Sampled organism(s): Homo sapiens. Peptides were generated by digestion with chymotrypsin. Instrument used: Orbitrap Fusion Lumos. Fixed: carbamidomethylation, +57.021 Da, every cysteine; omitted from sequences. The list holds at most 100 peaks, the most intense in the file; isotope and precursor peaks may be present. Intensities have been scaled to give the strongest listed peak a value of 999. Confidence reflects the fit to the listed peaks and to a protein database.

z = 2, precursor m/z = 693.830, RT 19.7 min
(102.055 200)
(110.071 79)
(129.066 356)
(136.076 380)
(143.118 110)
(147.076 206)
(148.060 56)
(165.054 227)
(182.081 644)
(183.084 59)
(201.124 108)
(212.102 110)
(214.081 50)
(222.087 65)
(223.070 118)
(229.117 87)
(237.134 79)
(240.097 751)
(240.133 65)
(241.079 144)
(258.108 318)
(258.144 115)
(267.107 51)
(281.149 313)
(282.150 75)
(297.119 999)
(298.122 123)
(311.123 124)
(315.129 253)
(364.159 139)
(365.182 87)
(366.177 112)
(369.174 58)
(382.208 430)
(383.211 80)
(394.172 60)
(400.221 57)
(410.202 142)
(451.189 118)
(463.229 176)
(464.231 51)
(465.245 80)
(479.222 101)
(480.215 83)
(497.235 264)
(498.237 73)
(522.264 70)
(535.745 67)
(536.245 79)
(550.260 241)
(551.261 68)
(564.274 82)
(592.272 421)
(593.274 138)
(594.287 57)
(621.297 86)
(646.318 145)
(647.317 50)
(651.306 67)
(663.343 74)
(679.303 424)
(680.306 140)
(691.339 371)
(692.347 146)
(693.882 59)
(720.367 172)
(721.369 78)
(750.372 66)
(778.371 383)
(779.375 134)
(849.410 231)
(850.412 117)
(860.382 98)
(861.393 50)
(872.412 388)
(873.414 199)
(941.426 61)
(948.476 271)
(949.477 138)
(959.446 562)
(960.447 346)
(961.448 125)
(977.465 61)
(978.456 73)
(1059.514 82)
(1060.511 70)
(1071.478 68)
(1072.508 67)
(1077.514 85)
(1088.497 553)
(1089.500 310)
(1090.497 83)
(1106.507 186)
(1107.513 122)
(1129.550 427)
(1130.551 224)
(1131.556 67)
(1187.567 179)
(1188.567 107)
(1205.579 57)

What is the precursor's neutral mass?
A neutral mass of 1385.645 Da follows from (m/z − 1.00728) × 2.

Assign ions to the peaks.
ion	m/z
a1	102.06
Imm-H	110.07
Imm-Y	136.08
y1	182.08
y1 iso1	183.08
int. LS	201.12
int. VE	229.12
int. HV	237.13
b2-H2O	240.10
int. GLS-H2O	240.13
b2-NH3	241.08
b2	258.11
int. GLS	258.14
int. EH	267.11
y2	281.15
y2 iso1	282.15
b3-H2O	297.12
b3-H2O iso1	298.12
b3	315.13
int. PEH	364.16
int. EHV	366.18
b4-H2O	410.20
int. PEHV	463.23
int. PEHV iso1	464.23
int. HVEV	465.25
b5-H2O	497.24
b5-H2O iso1	498.24
int. PEHVE	592.27
int. PEHVE iso1	593.27
b6-H2O	594.29
y5	646.32
y5 iso1	647.32
int. PEHVEV	691.34
int. PEHVEV iso1	692.35
b8-H2O	860.38
y7	872.41
y7 iso1	873.41
y8-H2O	941.43
a9	949.48
y8	959.45
y8 iso1	960.45
y8 iso2	961.45
b9	977.47
b10-H2O	1088.50
b10-H2O iso1	1089.50
b10-H2O iso2	1090.50
b10	1106.51
b10 iso1	1107.51
y10	1129.55
y10 iso1	1130.55
y10 iso2	1131.56
b11-H2O	1187.57
b11-H2O iso1	1188.57
b11	1205.58

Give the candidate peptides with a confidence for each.
1. EQGLSPEHVEVY (99%)

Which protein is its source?
Protamine-2 (PRM2, P04554), residues 33 to 44.

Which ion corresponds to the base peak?
The identity of the m/z 297.119 peak is b3-H2O: the first 3 residues (EQG), charge 1+ after loss of water.